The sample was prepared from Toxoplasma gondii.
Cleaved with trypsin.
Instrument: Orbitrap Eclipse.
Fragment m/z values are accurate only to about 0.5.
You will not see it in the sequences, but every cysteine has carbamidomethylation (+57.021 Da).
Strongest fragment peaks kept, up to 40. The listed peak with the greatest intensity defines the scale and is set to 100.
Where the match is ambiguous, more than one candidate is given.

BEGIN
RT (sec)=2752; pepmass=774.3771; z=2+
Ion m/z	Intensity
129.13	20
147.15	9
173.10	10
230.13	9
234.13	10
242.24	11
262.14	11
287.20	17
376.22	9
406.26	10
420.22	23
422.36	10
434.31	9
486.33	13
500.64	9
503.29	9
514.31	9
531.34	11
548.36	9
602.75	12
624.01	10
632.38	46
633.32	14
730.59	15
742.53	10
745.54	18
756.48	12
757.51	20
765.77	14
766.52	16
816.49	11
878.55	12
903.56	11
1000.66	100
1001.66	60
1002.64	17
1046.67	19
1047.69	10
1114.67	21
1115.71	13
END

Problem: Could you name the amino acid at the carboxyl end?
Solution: Arginine, i.e. R.

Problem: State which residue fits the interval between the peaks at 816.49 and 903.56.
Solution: Observed 87.07, residue mass 87.03, matched to serine (S).

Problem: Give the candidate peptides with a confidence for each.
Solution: TANFNPSALPDGSTR 99%

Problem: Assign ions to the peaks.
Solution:
b2: 173.10
b3: 287.20
a4: 406.26
y4: 420.22
b4: 434.31
b5-17: 531.34
b5: 548.36
y6: 632.38
y6 13C: 633.32
y7: 745.54
precursor-18^2: 765.77
y8: 816.49
y9: 903.56
y10: 1000.66
y10 13C: 1001.66
y11: 1114.67
y11 13C: 1115.71

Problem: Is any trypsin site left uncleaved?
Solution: No missed sites.

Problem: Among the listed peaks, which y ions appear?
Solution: y4, y6, y7, y8, y9, y10 and y11.

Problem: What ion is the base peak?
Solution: The peak at m/z 1000.66 is the ion y10, which here means the last 10 residues (PSALPDGSTR), charge 1+.